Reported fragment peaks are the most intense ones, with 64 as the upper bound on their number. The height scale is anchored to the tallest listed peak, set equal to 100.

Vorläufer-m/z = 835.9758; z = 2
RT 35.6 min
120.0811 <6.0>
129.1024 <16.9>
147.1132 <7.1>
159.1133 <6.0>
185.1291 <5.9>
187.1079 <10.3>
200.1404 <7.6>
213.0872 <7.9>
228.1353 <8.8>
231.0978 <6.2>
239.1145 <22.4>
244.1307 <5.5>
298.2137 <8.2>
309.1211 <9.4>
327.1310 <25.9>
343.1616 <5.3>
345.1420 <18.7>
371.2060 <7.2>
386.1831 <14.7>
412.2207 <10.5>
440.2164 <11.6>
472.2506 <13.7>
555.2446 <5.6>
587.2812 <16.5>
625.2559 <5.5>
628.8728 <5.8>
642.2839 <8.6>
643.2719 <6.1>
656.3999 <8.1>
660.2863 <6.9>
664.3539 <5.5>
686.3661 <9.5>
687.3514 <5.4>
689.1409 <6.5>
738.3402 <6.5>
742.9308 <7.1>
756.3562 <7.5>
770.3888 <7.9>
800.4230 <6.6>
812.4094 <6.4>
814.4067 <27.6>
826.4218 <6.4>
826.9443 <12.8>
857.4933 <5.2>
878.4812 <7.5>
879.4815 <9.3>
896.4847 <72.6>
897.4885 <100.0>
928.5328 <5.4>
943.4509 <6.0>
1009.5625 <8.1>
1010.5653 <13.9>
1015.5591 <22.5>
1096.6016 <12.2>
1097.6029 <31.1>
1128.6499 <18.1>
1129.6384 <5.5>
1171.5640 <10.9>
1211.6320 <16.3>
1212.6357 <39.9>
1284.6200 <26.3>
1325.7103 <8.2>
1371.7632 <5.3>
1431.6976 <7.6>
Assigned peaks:
  147.1132 y1 +K
  857.4933 y7
  928.5328 y8 +A
  1015.5591 y9 +S
  1128.6499 y10 +L
  628.8728 y11^2+ +K
  1371.7632 y12 +D
  742.9308 y13^2+ +L
  187.1079 b2 +SV
  656.3999 b6
  129.1024 y1-H2O
  159.1133 a2
Assignment: SVLDKLSANQQNILK
Estimated confidence: 90%
Mods: none
Formula: C72H127N21O24
Precursor error: +0.5 ppm
Share of listed intensity explained: 14%
Organism: Homo sapiens
Residues whose order the peaks leave open: S1-V2, N9-L14

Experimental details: Source species: Homo sapiens. The sample: strain: HEK293A; material: cell lysate immunoprecipitate; extract: S-protein agarose pull-down, SDS-PAGE gel slices, trypsin digest. The peptides come from proteins digested with trypsin. Instrument: LTQ Orbitrap Elite; fragmentation: HCD.